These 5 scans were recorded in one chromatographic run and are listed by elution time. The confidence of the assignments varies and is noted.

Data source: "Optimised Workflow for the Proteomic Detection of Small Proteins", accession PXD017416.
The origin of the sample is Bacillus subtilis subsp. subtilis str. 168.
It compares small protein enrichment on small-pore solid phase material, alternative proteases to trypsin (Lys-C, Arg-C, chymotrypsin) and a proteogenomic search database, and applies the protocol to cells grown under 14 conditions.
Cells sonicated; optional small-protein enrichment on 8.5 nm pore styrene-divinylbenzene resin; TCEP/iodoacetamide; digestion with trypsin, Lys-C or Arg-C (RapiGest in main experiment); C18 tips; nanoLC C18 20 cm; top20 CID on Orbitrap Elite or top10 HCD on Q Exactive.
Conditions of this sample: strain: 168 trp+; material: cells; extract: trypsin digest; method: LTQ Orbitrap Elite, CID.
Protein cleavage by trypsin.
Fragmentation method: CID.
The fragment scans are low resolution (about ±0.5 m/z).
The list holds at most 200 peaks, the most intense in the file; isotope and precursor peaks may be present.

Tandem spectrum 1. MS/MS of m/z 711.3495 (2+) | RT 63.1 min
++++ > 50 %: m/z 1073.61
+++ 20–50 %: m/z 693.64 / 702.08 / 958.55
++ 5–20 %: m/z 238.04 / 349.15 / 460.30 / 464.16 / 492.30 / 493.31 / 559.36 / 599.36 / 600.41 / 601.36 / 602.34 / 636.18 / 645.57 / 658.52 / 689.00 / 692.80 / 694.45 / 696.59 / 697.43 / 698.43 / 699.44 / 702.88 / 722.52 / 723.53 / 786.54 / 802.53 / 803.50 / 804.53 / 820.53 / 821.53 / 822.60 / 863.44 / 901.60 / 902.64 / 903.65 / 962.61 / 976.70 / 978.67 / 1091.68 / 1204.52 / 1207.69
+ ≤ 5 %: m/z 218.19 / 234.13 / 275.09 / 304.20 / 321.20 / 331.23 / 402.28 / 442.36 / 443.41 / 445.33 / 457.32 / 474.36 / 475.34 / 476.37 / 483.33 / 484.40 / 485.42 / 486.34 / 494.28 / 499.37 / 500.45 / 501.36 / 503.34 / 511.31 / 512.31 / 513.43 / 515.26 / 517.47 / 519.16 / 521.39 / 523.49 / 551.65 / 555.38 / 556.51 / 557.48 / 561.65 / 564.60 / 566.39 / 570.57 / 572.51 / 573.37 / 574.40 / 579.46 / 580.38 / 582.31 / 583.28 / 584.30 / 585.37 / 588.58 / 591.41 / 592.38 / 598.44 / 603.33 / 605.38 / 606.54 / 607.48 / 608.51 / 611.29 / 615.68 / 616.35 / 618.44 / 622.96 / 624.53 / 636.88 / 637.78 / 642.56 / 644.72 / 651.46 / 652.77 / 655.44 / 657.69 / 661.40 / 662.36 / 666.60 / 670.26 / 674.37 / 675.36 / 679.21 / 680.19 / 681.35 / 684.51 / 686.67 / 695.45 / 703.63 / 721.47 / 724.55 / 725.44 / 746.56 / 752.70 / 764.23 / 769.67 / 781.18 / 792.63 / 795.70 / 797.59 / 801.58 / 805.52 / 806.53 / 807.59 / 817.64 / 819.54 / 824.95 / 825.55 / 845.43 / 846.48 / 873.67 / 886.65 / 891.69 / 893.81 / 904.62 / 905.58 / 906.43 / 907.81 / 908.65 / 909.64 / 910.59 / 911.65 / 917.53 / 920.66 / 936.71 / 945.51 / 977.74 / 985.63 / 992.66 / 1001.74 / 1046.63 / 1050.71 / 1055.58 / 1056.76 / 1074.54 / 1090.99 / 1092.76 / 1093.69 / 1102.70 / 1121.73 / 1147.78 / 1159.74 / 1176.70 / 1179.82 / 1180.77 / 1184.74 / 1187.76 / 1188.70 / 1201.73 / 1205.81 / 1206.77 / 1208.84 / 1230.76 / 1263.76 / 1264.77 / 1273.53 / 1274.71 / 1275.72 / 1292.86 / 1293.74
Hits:
1) [Carbamidomethyl]-YQDGDQVVEIAK - 85%
Modified residues: carbamidomethylation on the N-terminus | Protein match: Uncharacterized protein YqjE (yqjE, P54542)
What each peak is: 218.19 y(2), 321.20 a(2), 349.15 b(2), 460.30 y(4), 464.16 b(3), 493.31 a(4), 559.36 y(5), 601.36 y(11)(2+), 636.18 b(5), 658.52 y(6), 702.08 p-H2O(2+), 764.23 b(6), 786.54 y(7), 863.44 b(7), 901.60 y(8), 902.64 y(8) M+1, 945.51 b(8)-NH3, 958.55 y(9), 962.61 b(8), 1055.58 y(10)-H2O, 1056.76 y(10)-H2O M+1, 1073.61 y(10), 1201.73 y(11), 1204.52 b(10), 1275.72 b(11)

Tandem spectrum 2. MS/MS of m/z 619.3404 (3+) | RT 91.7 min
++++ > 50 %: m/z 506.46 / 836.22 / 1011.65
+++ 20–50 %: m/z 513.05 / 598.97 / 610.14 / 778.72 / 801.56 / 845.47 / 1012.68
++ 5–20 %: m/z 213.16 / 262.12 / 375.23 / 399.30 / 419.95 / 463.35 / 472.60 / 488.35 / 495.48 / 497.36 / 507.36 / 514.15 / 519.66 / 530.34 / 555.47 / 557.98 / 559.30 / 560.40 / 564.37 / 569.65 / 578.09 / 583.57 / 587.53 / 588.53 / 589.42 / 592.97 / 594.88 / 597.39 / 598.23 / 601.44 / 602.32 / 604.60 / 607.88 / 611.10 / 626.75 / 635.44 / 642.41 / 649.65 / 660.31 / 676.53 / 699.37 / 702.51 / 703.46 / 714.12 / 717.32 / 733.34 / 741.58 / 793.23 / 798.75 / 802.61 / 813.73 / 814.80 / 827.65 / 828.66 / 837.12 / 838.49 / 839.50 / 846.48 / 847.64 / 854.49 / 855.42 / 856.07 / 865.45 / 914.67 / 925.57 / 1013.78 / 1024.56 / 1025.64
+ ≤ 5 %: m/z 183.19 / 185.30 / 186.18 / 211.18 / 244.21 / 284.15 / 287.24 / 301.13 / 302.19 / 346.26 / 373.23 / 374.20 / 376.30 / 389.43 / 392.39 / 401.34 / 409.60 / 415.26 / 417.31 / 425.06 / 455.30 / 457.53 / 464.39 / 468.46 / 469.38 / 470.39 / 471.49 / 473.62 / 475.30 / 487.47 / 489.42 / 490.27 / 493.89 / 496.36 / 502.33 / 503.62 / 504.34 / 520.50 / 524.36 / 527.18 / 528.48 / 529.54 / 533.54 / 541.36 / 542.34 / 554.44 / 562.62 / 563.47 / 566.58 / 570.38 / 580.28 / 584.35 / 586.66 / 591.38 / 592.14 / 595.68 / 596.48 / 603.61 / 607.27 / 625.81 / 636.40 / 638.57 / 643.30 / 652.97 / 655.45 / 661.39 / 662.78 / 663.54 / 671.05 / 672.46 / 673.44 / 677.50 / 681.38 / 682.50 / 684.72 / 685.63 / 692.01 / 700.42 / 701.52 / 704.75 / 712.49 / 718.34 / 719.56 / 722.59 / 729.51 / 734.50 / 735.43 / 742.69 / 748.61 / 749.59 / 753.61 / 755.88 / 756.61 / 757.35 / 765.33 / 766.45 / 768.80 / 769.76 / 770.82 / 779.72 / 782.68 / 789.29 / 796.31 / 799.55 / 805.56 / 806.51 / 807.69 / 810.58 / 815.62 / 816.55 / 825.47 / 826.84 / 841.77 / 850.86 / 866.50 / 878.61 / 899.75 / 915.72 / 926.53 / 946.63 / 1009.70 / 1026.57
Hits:
1) [Carbamidomethyl]-KDEETGKPLVDVILDK - 80%
2) K[Carbamidomethyl]DEETGKPLVDVILDK - 5%
The peaks do not settle the modification site.
Protein match: 6-phosphogluconate dehydrogenase, NADP(+)-dependent, decarboxylating (gndA, P80859)
What each peak is (top candidate): 186.18 b(1), 375.23 y(3), 488.35 y(4), 489.42 y(4) M+1, 506.46 y(9)(2+), 557.98 y(15)(3+), 559.30 b(4), 587.53 y(5), 588.53 y(5) M+1, 598.97 y(11)(2+), 635.44 b(11)(2+), 649.65 y(12)(2+), 660.31 b(5), 661.39 b(5) M+1, 699.37 b(6)-H2O, 700.42 b(6)-H2O M+1, 702.51 y(6), 703.46 y(6) M+1, 717.32 b(6), 718.34 b(6) M+1, 741.58 b(13)(2+), 778.72 y(14)(2+), 801.56 y(7), 802.61 y(7) M+1, 836.22 y(15)(2+), 845.47 b(7), 846.48 b(7) M+1, 855.42 b(15)(2+), 914.67 y(8), 915.72 y(8) M+1, 1011.65 y(9), 1012.68 y(9) M+1

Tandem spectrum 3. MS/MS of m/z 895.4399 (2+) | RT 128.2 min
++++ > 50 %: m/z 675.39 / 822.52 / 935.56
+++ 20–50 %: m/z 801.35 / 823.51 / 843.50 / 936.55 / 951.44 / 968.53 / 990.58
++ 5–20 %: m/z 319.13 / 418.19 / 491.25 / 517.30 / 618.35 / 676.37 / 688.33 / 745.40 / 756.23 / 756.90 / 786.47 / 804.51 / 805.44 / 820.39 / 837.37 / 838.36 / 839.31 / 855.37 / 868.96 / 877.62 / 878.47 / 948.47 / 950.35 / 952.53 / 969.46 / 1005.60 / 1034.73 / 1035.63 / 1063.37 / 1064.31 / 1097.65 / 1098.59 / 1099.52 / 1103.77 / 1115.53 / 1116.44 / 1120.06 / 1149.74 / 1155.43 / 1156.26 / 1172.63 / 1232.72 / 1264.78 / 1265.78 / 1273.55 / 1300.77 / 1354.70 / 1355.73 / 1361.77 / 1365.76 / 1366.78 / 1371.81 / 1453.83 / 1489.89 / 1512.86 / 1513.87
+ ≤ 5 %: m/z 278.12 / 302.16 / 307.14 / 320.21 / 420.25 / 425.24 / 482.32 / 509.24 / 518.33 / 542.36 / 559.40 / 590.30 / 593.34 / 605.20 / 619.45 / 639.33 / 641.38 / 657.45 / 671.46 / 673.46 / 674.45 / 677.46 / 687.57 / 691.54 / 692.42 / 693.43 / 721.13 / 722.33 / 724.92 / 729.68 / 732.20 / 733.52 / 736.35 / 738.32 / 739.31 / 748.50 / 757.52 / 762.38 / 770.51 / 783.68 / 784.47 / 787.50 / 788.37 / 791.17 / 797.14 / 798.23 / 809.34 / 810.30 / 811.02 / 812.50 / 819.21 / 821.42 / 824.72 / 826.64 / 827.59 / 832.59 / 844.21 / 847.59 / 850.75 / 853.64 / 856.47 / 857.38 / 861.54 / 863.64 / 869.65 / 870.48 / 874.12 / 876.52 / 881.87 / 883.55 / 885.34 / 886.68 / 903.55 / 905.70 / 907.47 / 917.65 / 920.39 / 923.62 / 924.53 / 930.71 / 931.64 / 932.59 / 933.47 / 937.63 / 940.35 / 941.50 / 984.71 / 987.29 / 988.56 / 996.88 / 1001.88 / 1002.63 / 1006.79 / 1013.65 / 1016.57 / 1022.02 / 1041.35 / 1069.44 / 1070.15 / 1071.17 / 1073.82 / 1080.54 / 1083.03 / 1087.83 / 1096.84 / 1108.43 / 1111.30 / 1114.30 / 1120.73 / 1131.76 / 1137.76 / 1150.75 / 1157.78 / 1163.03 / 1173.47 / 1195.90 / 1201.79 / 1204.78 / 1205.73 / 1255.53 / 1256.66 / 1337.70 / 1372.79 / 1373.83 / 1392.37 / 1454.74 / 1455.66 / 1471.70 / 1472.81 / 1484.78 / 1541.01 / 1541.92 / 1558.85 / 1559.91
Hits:
1) YNFTDDVIFGTVVSGR - 99%
Modified residues: none | Protein match: Surfactin synthase subunit 2 (srfAB, Q04747)
What each peak is: 278.12 b(2), 302.16 y(3)-NH3, 319.13 y(3), 418.19 y(4), 425.24 b(3), 509.24 b(4)-NH3, 517.30 y(5), 518.33 y(5) M+1, 618.35 y(6), 619.45 y(6) M+1, 641.38 b(5), 675.39 y(7), 676.37 y(7) M+1, 738.32 b(6)-H2O, 739.31 b(6)-NH3, 756.23 b(6), 804.51 y(8)-H2O, 822.52 y(8), 823.51 y(8) M+1, 837.37 b(7)-H2O, 838.36 b(7)-NH3, 839.31 b(7)-NH3 M+1, 855.37 b(7), 856.47 b(7) M+1, 935.56 y(9), 936.55 y(9) M+1, 950.35 b(8)-H2O, 951.44 b(8)-NH3, 952.53 b(8)-NH3 M+1, 968.53 b(8), 969.46 b(8) M+1, 1034.73 y(10), 1035.63 y(10) M+1, 1098.59 b(9)-NH3, 1099.52 b(9)-NH3 M+1, 1115.53 b(9), 1116.44 b(9) M+1, 1149.74 y(11), 1150.75 y(11) M+1, 1155.43 b(10)-NH3, 1156.26 b(10)-NH3 M+1, 1172.63 b(10), 1173.47 b(10) M+1, 1255.53 b(11)-H2O, 1264.78 y(12), 1265.78 y(12) M+1, 1273.55 b(11), 1354.70 b(12)-H2O, 1365.76 y(13), 1366.78 y(13) M+1, 1471.70 b(13), 1472.81 b(13) M+1, 1512.86 y(14), 1513.87 y(14) M+1

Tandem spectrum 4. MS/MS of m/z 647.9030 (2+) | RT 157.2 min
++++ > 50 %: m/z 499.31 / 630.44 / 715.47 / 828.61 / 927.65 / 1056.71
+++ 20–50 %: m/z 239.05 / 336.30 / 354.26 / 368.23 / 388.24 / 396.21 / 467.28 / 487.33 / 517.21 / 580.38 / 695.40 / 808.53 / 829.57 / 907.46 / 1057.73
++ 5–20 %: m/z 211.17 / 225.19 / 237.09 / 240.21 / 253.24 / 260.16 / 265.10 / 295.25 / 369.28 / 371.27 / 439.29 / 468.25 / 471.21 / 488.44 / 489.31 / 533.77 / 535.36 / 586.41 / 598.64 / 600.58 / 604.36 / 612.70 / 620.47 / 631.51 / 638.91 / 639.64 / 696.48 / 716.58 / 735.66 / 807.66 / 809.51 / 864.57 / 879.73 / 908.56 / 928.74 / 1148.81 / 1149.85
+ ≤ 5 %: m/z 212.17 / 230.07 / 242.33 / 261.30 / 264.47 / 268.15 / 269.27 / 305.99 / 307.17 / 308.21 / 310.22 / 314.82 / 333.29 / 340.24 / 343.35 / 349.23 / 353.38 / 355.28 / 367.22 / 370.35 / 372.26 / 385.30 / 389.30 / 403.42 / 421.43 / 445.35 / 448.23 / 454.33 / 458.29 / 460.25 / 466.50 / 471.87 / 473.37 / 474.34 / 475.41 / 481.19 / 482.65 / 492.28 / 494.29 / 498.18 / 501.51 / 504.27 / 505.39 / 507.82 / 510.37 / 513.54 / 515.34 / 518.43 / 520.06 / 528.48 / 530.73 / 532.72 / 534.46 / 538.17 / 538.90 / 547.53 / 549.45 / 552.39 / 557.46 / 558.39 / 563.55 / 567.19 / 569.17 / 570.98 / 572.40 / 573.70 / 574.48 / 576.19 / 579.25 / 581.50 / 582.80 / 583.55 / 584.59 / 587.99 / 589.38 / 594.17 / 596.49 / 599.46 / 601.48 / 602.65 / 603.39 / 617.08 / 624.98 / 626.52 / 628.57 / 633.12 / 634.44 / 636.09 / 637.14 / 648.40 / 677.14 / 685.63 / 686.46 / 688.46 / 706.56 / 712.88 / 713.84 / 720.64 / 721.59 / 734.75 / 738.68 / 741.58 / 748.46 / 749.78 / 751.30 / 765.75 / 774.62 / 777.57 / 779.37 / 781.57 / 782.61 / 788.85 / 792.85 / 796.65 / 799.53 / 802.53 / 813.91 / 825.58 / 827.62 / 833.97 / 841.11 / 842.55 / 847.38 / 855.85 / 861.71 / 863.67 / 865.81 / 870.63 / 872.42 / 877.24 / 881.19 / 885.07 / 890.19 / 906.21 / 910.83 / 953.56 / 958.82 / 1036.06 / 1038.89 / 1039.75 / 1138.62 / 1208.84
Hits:
1) [Delta:H(2)C(2)]-VLEVLDLVQLK - 90%
Modified residues: an acetaldehyde adduct on the N-terminus | Protein match: Cell division ATP-binding protein FtsE (ftsE, O34814)
What each peak is: 211.17 a(2), 239.05 b(2), 260.16 y(2), 340.24 a(3), 368.23 b(3), 369.28 b(3) M+1, 371.27 y(3)-NH3, 372.26 y(3)-NH3 M+1, 388.24 y(3), 389.30 y(3) M+1, 439.29 a(4), 467.28 b(4), 468.25 b(4) M+1, 487.33 y(4), 488.44 y(4) M+1, 580.38 b(5), 581.50 b(5) M+1, 600.58 y(5), 601.48 y(5) M+1, 695.40 b(6), 696.48 b(6) M+1, 715.47 y(6), 716.58 y(6) M+1, 808.53 b(7), 809.51 b(7) M+1, 828.61 y(7), 829.57 y(7) M+1, 907.46 b(8), 908.56 b(8) M+1, 927.65 y(8), 928.74 y(8) M+1, 1056.71 y(9), 1057.73 y(9) M+1

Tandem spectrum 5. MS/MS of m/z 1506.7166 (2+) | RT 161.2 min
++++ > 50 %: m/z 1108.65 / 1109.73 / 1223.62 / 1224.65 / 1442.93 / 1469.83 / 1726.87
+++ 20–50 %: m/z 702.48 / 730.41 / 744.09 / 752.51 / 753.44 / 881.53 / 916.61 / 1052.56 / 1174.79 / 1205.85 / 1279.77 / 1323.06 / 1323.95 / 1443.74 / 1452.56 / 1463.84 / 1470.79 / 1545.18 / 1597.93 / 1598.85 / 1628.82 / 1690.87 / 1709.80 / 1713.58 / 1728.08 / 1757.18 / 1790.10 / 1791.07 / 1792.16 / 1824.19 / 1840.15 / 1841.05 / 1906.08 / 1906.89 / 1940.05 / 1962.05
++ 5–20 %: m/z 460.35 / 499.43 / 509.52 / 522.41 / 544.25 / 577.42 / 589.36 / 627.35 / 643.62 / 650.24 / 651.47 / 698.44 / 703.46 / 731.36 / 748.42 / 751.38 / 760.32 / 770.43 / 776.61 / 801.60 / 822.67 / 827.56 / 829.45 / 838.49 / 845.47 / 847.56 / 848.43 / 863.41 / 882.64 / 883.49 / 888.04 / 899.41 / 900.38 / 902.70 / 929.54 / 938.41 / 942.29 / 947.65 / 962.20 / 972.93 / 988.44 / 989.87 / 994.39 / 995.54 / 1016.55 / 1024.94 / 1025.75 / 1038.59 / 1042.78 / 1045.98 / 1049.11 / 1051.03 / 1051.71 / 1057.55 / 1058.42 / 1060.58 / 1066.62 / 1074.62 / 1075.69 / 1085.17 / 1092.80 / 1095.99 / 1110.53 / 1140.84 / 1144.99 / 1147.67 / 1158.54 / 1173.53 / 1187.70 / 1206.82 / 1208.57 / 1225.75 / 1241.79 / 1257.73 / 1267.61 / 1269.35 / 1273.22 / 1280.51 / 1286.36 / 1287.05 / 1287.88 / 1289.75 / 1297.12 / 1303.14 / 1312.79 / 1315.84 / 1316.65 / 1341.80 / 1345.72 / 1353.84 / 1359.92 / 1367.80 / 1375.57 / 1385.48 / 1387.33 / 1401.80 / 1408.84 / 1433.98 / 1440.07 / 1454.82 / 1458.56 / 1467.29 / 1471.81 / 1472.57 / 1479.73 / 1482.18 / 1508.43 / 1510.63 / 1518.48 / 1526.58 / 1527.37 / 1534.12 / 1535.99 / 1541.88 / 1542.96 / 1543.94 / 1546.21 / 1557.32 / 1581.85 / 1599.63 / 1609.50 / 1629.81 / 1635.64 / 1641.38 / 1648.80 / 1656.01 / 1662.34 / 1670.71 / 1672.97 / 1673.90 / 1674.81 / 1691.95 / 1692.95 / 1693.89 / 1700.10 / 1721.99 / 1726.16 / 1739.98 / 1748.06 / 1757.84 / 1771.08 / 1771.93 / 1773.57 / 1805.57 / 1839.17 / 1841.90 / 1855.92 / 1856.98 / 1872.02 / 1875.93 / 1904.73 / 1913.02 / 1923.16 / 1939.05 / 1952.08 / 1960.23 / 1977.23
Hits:
1) SDTDTEVVVQVIEQFVN[Deamidated]GGLETEEAFR - 90%
Modified residues: deamidation on N17 | Protein match: Glutamine--fructose-6-phosphate aminotransferase [isomerizing] (glmS, P0CI73)
What each peak is: 522.41 y(4), 651.47 y(5), 730.41 b(7)-H2O, 731.36 b(7)-H2O M+1, 748.42 b(7), 752.51 y(6), 829.45 b(8)-H2O, 847.56 b(8), 881.53 y(7), 882.64 y(7) M+1, 1051.71 y(9), 1057.55 b(10)-NH3, 1074.62 b(10), 1075.69 b(10) M+1, 1108.65 y(10), 1109.73 y(10) M+1, 1223.62 y(11), 1224.65 y(11) M+1, 1469.83 y(13), 1470.79 y(13) M+1, 1597.93 y(14), 1598.85 y(14) M+1, 1673.90 b(15)-NH3, 1674.81 b(15)-NH3 M+1, 1690.87 b(15), 1691.95 b(15) M+1, 1726.87 y(15), 1790.10 b(16), 1791.07 b(16) M+1, 1939.05 y(17), 1962.05 b(18)